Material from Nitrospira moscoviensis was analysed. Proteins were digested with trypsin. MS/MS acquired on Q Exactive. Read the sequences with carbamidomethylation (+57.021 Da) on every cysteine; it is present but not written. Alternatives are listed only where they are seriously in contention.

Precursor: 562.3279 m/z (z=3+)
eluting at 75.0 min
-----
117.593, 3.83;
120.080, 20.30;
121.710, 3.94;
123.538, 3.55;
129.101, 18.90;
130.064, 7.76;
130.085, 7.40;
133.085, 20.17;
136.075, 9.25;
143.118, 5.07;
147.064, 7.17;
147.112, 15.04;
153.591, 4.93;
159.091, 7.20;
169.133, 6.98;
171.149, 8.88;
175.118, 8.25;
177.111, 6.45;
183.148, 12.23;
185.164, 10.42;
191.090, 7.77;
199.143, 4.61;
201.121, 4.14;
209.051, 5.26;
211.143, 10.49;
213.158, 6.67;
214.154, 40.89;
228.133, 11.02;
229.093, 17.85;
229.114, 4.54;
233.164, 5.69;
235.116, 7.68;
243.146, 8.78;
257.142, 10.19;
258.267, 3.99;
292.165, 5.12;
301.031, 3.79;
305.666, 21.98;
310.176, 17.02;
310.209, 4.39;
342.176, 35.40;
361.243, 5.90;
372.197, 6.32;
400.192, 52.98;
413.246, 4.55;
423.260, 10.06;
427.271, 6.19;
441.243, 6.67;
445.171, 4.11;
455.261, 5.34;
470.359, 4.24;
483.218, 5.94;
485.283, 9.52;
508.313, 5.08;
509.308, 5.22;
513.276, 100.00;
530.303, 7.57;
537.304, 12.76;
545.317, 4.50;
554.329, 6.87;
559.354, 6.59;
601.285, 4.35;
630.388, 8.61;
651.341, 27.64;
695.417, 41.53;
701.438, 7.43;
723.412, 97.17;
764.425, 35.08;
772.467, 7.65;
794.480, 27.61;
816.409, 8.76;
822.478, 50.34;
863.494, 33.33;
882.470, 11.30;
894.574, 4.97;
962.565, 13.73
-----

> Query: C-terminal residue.
K (lysine).

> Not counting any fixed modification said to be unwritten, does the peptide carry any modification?
Modifications to report: none.

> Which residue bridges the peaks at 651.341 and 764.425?
The residue matching the gap of 113.084 is leucine or isoleucine (L/I), residue mass 113.084.

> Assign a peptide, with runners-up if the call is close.
RNEIPLVVLNNLYK
Estimated confidence: 0.99

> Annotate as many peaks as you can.
* 513.28 = b4
* 723.41 = b6
* 400.19 = b3
* 822.48 = b7
* 695.42 = a6
* 342.18 = internal LNN
* 764.43 = y6
* 863.49 = y7
* 651.34 = y5
* 794.48 = a7
* 305.67 = b5++
* 129.10 = y1-H2O
* 229.09 = internal NN
* 310.18 = y2
* 147.11 = y1
* 962.57 = y8
* 537.30 = y4
* 183.15 = internal IP-CO
* 228.13 = internal LN
* 211.14 = internal IP
* 185.16 = internal LV-CO
* 257.14 = b4++
* 423.26 = y3
* 485.28 = a4
* 136.08 = imm. Y
* 171.15 = internal VV-CO
* 130.09 = y1-NH3
* 213.16 = internal LV
* 441.24 = internal VLNN
* 372.20 = a3
* 455.26 = internal LNNL
* 509.31 = b9-NH3++
* 292.17 = y2-H2O
* 199.14 = internal VV
* 310.21 = internal PLV
Another precursor seems to contribute: TKAESDLAVAAASILAR (3+, m/z 562.98): y1 175.12, y5 559.35, y6 630.39, y8 772.47, b8 816.41